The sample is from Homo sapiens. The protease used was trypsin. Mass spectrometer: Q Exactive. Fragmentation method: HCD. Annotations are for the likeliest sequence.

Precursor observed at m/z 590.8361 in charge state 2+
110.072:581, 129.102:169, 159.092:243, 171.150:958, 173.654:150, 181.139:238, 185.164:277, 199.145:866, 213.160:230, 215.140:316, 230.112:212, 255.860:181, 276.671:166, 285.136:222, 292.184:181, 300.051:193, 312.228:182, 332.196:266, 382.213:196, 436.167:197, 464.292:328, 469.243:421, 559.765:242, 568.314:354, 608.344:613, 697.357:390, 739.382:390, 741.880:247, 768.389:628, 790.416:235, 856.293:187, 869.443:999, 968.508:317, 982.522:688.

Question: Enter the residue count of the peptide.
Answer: Residues: 12.

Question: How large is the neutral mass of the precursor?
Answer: Result 1179.658 Da; calc: (m/z − 1.00728) × 2.

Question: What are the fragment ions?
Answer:
181.139 y(1)
382.213 y(4)
469.243 y(5)
568.314 y(6)
697.357 y(7)
768.389 y(8)
869.443 y(9)
982.522 y(10)
199.145 b(2)
312.228 b(3)
171.150 a(2)
185.164 internal VL-CO
213.160 internal VL
215.140 internal LT

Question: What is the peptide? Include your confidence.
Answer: VVLTAEVSGGSR[Label:13C(6)]
Estimated probability: 99%
Alternatives: none